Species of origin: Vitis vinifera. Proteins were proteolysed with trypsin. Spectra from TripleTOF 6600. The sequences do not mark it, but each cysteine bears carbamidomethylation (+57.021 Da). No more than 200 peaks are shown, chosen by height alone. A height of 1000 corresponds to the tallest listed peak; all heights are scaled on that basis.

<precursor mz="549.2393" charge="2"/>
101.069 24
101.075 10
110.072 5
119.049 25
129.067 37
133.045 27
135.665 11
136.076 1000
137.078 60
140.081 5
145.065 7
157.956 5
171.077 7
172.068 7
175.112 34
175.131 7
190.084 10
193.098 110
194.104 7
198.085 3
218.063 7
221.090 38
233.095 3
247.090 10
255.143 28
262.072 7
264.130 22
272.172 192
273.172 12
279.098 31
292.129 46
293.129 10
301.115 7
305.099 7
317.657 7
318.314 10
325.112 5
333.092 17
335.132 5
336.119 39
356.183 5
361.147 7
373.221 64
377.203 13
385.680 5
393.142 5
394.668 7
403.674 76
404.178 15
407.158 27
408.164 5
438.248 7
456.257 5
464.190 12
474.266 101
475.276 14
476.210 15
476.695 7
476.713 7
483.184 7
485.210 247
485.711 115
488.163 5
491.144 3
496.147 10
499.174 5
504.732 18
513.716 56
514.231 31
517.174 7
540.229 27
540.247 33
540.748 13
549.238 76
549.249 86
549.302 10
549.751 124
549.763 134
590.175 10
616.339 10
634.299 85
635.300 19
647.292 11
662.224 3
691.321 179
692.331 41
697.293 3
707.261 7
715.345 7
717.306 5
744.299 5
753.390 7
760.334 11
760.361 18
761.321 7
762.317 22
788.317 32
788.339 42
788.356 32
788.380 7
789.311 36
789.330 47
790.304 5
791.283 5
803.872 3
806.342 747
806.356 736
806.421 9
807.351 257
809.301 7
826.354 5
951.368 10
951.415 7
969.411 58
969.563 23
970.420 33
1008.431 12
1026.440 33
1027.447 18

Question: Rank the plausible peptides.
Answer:
* AGYN[Deamidated]GCTTPR, probability 99%

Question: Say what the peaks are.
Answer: 272.172 is y2, 373.221 is y3, 474.266 is y4, 634.299 is y5, 317.657 is y5^2, 691.321 is y6, 806.342 is y7, 403.674 is y7^2, 969.411 is y8, 485.210 is y8^2, 1026.440 is y9, 513.716 is y9^2, 129.067 is b2, 292.129 is b3, 407.158 is b4, 255.143 is y2-NH3, 456.257 is y4-H2O, 788.339 is y7-H2O, 789.311 is y7-NH3, 394.668 is y7-H2O^2, 951.415 is y8-H2O, 476.210 is y8-H2O^2, 476.695 is y8-NH3^2, 1008.431 is y9-H2O, 707.261 is b7-H2O, 101.069 is a2, 264.130 is a3, 540.229 is prec-H2O^2, 549.238 is prec^2, 193.098 is internal GY-CO, 218.063 is internal GC, 221.090 is internal GY, 279.098 is internal YN[Deamidated], 333.092 is internal N[Deamidated]GC, 336.119 is internal GYN[Deamidated], 393.142 is internal GYN[Deamidated]G, 496.147 is internal YN[Deamidated]GC, 133.045 is immonium C(cam), 136.076 is immonium Y, 137.078 is immonium Y iso1, 194.104 is internal GY-CO iso1, 273.172 is y2 iso1, 293.129 is b3 iso1, 404.178 is y7^2 iso1, 408.164 is b4 iso1, 475.276 is y4 iso1, 476.713 is y8-H2O^2 iso1, 485.711 is y8^2 iso1, 635.300 is y5 iso1, 692.331 is y6 iso1, 790.304 is y7-NH3 iso1, 807.351 is y7 iso1, 970.420 is y8 iso1, 1027.447 is y9 iso1

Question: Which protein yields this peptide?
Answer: Phytocyanin domain-containing protein (VitviT2T_018583, A0ABY9CYG8), residues 74 to 83 (other genes whose proteins hold it: 1).